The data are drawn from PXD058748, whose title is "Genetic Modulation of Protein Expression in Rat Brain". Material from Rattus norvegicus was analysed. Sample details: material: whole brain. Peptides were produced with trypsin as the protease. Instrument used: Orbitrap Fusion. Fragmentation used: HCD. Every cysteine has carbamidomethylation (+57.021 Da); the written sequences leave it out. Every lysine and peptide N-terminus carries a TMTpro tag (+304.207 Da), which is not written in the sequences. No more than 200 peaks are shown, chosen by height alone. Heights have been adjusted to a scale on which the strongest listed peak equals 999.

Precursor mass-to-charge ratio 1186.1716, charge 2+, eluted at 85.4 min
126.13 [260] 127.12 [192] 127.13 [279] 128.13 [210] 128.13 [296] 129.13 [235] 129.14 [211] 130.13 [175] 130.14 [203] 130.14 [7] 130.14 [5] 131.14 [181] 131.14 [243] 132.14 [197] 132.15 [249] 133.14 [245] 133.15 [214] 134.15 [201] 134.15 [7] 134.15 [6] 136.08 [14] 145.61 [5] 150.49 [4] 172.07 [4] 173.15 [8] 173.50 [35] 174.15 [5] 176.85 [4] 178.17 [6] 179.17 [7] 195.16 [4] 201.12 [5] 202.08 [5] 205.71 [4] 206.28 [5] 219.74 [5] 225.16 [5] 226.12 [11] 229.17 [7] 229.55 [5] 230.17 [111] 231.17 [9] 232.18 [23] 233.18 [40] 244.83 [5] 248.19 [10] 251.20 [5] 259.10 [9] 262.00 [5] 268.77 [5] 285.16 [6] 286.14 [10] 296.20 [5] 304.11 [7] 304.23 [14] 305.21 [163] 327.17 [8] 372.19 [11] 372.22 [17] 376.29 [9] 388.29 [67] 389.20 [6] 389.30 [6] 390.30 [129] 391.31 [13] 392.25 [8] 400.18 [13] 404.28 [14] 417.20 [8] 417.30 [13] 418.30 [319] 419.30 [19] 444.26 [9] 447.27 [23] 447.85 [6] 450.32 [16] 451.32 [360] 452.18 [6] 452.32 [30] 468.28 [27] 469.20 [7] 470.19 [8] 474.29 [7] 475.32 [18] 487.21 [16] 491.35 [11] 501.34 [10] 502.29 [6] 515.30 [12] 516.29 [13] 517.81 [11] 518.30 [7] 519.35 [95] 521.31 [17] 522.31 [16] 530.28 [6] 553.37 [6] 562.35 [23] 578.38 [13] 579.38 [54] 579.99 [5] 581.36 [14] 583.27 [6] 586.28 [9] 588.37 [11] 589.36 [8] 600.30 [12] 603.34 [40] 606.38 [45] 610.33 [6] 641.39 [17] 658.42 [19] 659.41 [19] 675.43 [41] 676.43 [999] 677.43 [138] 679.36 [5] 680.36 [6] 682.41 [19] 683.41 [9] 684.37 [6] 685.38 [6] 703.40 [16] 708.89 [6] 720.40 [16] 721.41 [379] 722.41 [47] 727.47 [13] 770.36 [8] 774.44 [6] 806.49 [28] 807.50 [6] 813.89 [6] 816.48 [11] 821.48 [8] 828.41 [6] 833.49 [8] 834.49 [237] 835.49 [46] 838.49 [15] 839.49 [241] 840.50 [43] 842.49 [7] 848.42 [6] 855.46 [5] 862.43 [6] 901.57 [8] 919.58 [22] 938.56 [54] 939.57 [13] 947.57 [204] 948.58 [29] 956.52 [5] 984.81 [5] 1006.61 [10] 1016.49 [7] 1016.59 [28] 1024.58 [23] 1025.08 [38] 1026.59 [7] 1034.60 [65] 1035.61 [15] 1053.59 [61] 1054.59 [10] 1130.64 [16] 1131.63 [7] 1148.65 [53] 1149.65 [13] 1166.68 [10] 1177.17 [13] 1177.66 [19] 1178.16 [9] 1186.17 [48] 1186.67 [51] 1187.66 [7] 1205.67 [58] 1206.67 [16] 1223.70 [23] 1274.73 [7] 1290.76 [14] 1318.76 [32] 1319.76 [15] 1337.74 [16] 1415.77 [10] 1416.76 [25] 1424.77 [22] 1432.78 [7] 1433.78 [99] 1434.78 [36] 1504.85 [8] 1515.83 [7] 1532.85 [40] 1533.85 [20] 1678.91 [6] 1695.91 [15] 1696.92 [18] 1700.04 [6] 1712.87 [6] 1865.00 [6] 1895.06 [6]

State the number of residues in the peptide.
16 residues.

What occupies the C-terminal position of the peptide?
K, lysine.

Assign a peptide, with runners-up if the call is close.
ITSDLLSNGIDVYPQK
Estimated probability: 0.99

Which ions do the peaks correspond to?
126.13: reporter ion, 127.12: reporter ion, 127.13: reporter ion, 128.13: reporter ion, 128.13: reporter ion, 129.13: reporter ion, 129.14: reporter ion, 130.13: reporter ion, 130.14: reporter ion, 130.14: reporter ion, 130.14: reporter ion, 131.14: reporter ion, 131.14: reporter ion, 132.14: reporter ion, 132.15: reporter ion, 133.14: reporter ion, 133.15: reporter ion, 134.15: reporter ion, 134.15: reporter ion, 134.15: reporter ion, 136.08: imm Y, 172.07: NG internal, 201.12: LS internal, 202.08: SN internal, 226.12: PQ internal, 259.10: SNG internal, 285.16: NGI internal, 286.14: GID internal, 304.11: TSD internal, 305.21: whole tag, 372.19: LSNG internal, 390.30: a1, 391.31: a1 iso1, 400.18: NGID internal, 417.20: TSDL internal, 418.30: b1, 419.30: b1 iso1, 451.32: y1, 452.32: y1 iso1, 491.35: a2, 501.34: b2-H2O, 519.35: b2, 562.35: y2-NH3, 578.38: a3, 579.38: y2, 588.37: b3-H2O, 606.38: b3, 658.42: y3-H2O, 659.41: y3-NH3, 676.43: y3, 677.43: y3 iso1, 703.40: b4-H2O, 721.41: b4, 722.41: b4 iso1, 806.49: a5, 807.50: a5 iso1, 816.48: b5-H2O, 821.48: y4-H2O, 834.49: b5, 835.49: b5 iso1, 839.49: y4, 840.50: y4 iso1, 919.58: a6, 938.56: y5, 939.57: y5 iso1, 947.57: b6, 948.58: b6 iso1, 1006.61: a7, 1016.59: b7-H2O, 1034.60: b7, 1035.61: b7 iso1, 1053.59: y6, 1054.59: y6 iso1, 1130.64: b8-H2O, 1148.65: b8, 1149.65: b8 iso1, 1166.68: y7, 1177.17: precursor-H2O++, 1177.66: precursor-H2O++ iso1, 1178.16: precursor-H2O++ iso2, 1186.17: precursor++, 1186.67: precursor++ iso1, 1205.67: b9, 1206.67: b9 iso1, 1223.70: y8, 1290.76: a10, 1318.76: b10, 1319.76: b10 iso1, 1337.74: y9, 1415.77: b11-H2O, 1416.76: b11-NH3, 1424.77: y10, 1433.78: b11, 1434.78: b11 iso1, 1504.85: a12, 1515.83: b12-NH3, 1532.85: b12, 1533.85: b12 iso1, 1695.91: b13, 1696.92: b13 iso1

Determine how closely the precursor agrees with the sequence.
Referenced to the computed m/z of 1186.1719, the error is -0.2 ppm.

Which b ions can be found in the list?
b1, b2, b3, b4, b5, b6, b7, b8, b9, b10, b11, b12 and b13.

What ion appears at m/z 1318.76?
The peak at m/z 1318.76 is assigned to b10, which represents the first 10 residues (ITSDLLSNGI), charge 1+.